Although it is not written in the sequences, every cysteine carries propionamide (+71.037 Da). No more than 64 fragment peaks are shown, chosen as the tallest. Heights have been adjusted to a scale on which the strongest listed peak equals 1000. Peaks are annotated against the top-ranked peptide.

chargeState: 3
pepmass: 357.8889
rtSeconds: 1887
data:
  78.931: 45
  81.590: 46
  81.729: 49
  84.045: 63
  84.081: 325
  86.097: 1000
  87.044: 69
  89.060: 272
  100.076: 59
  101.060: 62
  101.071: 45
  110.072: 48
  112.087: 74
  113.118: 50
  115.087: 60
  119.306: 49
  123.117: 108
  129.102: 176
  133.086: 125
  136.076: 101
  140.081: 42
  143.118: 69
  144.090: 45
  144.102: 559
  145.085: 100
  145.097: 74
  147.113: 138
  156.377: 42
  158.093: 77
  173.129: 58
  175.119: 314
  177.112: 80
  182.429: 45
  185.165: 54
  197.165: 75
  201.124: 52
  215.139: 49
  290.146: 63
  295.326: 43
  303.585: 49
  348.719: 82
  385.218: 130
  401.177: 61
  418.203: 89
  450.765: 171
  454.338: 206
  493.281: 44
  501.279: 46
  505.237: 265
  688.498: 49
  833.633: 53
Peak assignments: [(175.119, "y1"), (290.146, "y2"), (418.203, "y3"), (505.237, "y4"), (454.338, "b4"), (158.093, "y1-NH3"), (401.177, "y3-NH3"), (84.045, "imm(Q-NH3)"), (84.081, "imm(K-NH3)"), (86.097, "imm(L/I)"), (101.071, "imm(Q)"), (112.087, "imm(R-NH3)")]
Proposed sequence: KLVILSQDR
ID confidence: very high, 99%
PTMs: none; Formula: C47H86N14O14; Precursor mass error: +0.1 ppm; Matched intensity: 43%; Backbone bonds with an ion: 5 of 8; Protein match: Uridine-cytidine kinase 1 (UCK1, Q0P5A4); Residues: 58-66; Species: Bos taurus; Stretches of unproven order: K1-I4

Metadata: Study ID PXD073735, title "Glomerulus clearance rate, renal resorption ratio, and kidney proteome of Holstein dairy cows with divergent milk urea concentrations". Material from Bos taurus was analysed. Sample conditions: strain: German Holstein; material: kidney cortex and medulla; medium: total mixed ration, 15% crude protein. Protein cleavage by trypsin. Instrument: Q Exactive HF.